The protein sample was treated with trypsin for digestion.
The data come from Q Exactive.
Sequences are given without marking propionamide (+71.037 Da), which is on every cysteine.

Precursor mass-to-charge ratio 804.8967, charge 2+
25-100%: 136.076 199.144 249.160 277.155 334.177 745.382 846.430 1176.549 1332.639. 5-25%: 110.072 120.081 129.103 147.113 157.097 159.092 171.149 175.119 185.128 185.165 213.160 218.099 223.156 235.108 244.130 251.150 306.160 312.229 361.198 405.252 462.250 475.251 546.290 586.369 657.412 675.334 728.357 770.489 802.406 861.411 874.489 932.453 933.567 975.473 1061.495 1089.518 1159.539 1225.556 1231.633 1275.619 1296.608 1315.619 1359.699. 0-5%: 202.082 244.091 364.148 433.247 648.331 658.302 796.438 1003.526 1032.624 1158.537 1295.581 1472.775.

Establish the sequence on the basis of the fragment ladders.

The neutral mass is 1607.779 Da for the 2+ precursor at m/z 804.8967.

y series read C-terminus first; origin at water plus a proton (19.018):
y1 175.119: +156.101 = R
y2 306.160: +131.041 = M
y 462.250: +156.090 = a gap consistent with R, or G + V
y 648.331: +186.081 = W
y 745.382: +97.051 = P
y 846.430: +101.048 = T
y 975.473: +129.043 = E
y 1089.518: +114.045 = N
y 1176.549: +87.031 = S
y 1275.619: +99.070 = V
y 1332.639: +57.020 = G
Beyond the last y ion, up to the whole peptide (MH+): 276.15 = a gap consistent with L/I + Y

b series, read from the N-terminus, beginning at a proton (1.007):
b2 277.155: +276.148 = a gap consistent with L/I + Y
b3 334.177: +57.022 = G
b4 433.247: +99.070 = V

The steps fix {276.148}GVSNETPW{156.090}MR, where a mass stands for residues that they leave open.

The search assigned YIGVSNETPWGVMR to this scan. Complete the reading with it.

276.148 = YI (calculated 276.147)
156.090 = GV (calculated 156.090)
The peptide's calculated mass is 1607.777 Da.

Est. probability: 0.99
What each peak is: internal GV-CO at 129.103 | Imm-Y at 136.076 | internal GV at 157.097 | Imm-W at 159.092 | y1 at 175.119 | internal SN at 202.082 | internal NE at 244.091 | internal GVS at 244.130 | a2 at 249.160 | b2 at 277.155 | y2 at 306.160 | b3 at 334.177 | a4 at 405.252 | b4 at 433.247 | y4 at 462.250 | y5 at 648.331 | y6-NH3 at 728.357 | y6 at 745.382 | y7 at 846.430 | y8 at 975.473 | y9 at 1089.518 | y10-H2O at 1158.537 | y10-H2O iso1 at 1159.539 | y10 at 1176.549 | y11 at 1275.619 | y12-NH3 at 1315.619 | y12 at 1332.639